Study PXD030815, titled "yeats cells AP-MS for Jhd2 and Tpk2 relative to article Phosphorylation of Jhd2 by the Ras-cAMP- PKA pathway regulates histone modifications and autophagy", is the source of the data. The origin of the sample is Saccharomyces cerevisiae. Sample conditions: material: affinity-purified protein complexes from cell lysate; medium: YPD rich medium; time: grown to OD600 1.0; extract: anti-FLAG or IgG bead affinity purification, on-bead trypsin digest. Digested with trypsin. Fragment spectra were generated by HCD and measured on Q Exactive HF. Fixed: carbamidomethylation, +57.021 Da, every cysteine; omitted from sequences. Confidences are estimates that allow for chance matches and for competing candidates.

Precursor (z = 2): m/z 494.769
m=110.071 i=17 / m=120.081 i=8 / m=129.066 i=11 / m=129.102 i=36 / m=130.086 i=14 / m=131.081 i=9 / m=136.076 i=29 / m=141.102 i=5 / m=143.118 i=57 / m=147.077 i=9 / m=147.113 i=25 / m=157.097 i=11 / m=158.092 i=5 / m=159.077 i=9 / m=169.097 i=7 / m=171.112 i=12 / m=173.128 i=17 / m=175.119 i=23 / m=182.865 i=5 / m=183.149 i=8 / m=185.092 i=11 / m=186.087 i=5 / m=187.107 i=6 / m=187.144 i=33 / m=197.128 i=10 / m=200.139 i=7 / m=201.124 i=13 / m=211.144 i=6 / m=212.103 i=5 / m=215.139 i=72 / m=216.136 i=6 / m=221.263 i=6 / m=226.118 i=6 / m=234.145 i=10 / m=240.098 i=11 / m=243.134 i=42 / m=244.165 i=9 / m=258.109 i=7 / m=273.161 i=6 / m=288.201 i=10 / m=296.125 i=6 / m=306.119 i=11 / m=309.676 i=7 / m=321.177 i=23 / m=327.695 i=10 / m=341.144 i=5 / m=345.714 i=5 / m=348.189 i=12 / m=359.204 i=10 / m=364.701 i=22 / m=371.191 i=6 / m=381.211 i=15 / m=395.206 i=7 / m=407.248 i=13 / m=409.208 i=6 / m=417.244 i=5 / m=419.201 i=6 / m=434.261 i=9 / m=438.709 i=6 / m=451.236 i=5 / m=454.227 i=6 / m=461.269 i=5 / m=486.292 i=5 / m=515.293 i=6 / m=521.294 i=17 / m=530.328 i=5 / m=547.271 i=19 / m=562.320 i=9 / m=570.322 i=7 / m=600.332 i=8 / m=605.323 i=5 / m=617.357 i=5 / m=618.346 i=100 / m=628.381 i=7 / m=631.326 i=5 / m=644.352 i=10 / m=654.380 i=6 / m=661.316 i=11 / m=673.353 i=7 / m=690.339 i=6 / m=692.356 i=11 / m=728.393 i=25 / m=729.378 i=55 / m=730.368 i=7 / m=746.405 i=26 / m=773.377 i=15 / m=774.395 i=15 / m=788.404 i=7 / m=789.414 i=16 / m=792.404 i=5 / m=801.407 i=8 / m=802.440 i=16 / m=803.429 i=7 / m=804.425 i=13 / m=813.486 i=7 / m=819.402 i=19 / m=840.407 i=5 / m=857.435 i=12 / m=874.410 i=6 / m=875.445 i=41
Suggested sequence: IEQPSLSSK (almost certain)
Modified residues: none; Molecular formula: C42H73N11O16; Calculated monoisotopic mass: 987.5237 Da; Explained intensity: 41%; Bonds covered: 8 of 8; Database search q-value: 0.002; Protein: RNA polymerase II degradation factor 1 (DEF1, P35732); Location: 220-228; Species: Saccharomyces cerevisiae; Termini: one end was not made by the enzyme; Stretches of unproven order: none
Peak labels:
ion	m/z
y1-H2O	129.102
y1-NH3	130.086
y1	147.113
a2	215.139
y2-H2O	216.136
y2	234.145
b2	243.134
y6 2+	309.676
y3	321.177
y7-H2O 2+	364.701
b3	371.191
y4	434.261
y5	521.294
y6-H2O	600.332
y6	618.346
y7-H2O	728.393
y7-NH3	729.378
y7	746.405
y8-H2O	857.435
y8	875.445